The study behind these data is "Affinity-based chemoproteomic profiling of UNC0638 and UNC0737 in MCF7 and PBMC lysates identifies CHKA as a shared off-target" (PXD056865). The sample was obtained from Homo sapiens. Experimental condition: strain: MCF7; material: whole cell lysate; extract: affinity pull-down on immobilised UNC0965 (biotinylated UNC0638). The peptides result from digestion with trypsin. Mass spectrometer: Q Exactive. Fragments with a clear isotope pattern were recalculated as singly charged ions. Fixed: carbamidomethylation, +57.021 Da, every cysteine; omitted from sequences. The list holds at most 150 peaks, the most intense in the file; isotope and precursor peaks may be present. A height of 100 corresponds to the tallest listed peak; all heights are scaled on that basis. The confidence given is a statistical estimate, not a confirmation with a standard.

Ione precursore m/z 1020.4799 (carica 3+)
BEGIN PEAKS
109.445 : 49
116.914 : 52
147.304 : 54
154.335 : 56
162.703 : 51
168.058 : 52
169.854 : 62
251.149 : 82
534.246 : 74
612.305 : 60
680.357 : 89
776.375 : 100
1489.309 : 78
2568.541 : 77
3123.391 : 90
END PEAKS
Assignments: 251.149 (b2); 534.246 (y5); 680.357 (b6); 776.375 (y7)
Proposed peptide: IHQAMVTSLNEDNESVTVEWIENGDTK - low
Observed mass: 3058.418 Da